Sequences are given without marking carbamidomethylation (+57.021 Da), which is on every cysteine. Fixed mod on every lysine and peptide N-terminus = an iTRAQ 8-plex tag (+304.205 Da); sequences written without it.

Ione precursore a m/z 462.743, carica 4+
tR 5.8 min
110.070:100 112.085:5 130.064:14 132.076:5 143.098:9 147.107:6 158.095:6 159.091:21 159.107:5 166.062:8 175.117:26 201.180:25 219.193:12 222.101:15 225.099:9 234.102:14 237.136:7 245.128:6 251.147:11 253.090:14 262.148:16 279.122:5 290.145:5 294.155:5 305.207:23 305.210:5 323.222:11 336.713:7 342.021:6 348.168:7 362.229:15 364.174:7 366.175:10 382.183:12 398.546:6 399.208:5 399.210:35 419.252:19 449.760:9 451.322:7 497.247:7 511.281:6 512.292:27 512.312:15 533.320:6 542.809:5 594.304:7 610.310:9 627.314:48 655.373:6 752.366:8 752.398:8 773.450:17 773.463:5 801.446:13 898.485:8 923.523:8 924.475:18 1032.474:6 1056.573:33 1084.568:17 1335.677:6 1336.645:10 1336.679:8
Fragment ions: y1 at 175.117 | y2 at 262.148 | y3 at 399.210 | y4 at 512.292 | y5 at 627.314 | b1 at 362.229 | b2 at 419.252 | b4++ at 336.713 | b5 at 801.446 | b6 at 898.485 | b6++ at 449.760 | b7 at 1084.568 | b9 at 1336.679 | y1-NH3 at 158.095 | y2-NH3 at 245.128 | y3-NH3 at 382.183 | b4-NH3 at 655.373 | a5 at 773.450 | p++ at 924.475 | internal IH at 251.147 | internal HD at 253.090 | internal HDI at 366.175 | imm(H) at 110.070 | imm(R-NH3) at 112.085 | imm(W) at 159.091 | intact tag at 305.210
Proposed peptide: GGPREPWHDIHSR (confidence 0.99)
Mods: only the fixed ones
Formula: C74[13C]7H122N27[15N]O22
Calculated monoisotopic mass: 1846.9494 Da
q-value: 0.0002
Residues the ladder does not order: P3-R4

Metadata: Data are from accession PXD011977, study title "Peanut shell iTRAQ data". The sample comes from Arachis hypogaea. Sample details: run type: fraction series; material: shell; extract: high-pH reversed-phase peptide fraction; itraq channels: mixed treatment conditions. Enzymatic digestion was performed using trypsin. Measurements were performed with TripleTOF 5600 as the instrument.